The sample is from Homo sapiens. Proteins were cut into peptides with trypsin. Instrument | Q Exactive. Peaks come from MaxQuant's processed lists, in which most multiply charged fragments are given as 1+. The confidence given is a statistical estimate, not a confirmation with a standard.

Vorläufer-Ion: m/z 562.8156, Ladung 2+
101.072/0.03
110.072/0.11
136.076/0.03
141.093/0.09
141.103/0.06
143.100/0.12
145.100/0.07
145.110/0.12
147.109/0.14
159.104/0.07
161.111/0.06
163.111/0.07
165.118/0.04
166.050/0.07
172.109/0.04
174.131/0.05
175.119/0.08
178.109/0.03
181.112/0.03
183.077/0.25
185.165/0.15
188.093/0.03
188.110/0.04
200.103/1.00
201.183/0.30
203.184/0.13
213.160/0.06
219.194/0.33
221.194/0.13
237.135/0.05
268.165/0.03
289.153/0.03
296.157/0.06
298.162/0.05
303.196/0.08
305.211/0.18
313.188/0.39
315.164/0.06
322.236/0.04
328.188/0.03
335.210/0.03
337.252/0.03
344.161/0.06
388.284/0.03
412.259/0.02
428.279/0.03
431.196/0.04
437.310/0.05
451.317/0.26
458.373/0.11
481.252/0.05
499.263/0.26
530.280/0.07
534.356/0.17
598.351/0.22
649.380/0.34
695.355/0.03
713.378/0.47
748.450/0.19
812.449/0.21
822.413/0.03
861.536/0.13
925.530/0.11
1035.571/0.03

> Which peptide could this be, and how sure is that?
AQLVDM(+15.99)K(+304.21) [secure, 99%]

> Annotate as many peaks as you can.
101.072 -> Imm-Q | 172.109 -> a2 | 183.077 -> b2-NH3 | 185.165 -> internal LV-CO | 200.103 -> b2 | 213.160 -> internal LV | 296.157 -> b3-NH3 | 305.211 -> whole tag | 313.188 -> b3 | 328.188 -> internal LVD | 412.259 -> b4 | 451.317 -> y1 | 534.356 -> y2-CH4SO | 598.351 -> y2 | 649.380 -> y3-CH4SO | 713.378 -> y3 | 748.450 -> y4-CH4SO | 812.449 -> y4 | 861.536 -> y5-CH4SO | 925.530 -> y5 | 1035.571 -> y6-H2O